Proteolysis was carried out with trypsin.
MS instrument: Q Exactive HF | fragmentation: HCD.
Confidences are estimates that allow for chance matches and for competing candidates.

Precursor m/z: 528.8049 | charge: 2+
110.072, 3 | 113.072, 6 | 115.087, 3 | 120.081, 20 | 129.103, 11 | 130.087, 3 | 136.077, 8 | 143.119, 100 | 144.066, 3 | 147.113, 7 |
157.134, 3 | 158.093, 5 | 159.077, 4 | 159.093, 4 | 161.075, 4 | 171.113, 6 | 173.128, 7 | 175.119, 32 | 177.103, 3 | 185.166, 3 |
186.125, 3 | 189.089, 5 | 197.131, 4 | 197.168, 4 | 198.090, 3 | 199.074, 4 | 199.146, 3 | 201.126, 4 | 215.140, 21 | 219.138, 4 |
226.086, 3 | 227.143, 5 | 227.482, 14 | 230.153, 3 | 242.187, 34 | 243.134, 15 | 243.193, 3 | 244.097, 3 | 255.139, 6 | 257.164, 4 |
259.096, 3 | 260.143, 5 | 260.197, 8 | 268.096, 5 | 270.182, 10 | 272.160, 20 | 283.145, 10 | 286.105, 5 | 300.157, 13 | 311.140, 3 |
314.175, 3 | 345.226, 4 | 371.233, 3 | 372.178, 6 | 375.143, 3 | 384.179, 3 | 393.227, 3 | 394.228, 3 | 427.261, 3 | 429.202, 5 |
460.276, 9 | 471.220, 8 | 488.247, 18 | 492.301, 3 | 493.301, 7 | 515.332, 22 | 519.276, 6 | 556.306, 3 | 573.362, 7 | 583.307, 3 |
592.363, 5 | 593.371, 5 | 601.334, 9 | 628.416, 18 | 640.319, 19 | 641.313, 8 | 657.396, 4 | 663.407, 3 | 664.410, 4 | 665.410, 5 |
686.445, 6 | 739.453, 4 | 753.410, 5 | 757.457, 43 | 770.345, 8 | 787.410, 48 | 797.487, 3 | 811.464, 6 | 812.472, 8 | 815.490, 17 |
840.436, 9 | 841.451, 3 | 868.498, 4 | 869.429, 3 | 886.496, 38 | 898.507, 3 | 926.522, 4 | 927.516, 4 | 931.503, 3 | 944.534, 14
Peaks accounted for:
* 175.119 = y1 +R
* 345.226 = y3 +GL
* 515.332 = y5 +GL
* 628.416 = y6 +L
* 757.457 = y7 +E
* 886.496 = y8 +E
* 171.113 = b1 +(+57.02)-L
* 300.157 = b2 +E
* 429.202 = b3 +E
* 158.093 = y1-NH3
* 739.453 = y7-H2O
* 868.498 = y8-H2O
* 143.119 = a1
* 272.160 = a2
* 372.178 = internal EEL
Sequence: (+57.02)-LEELGLGLR - 80%; else something unlisted - 20%
Precursor neutral mass: 1055.595 Da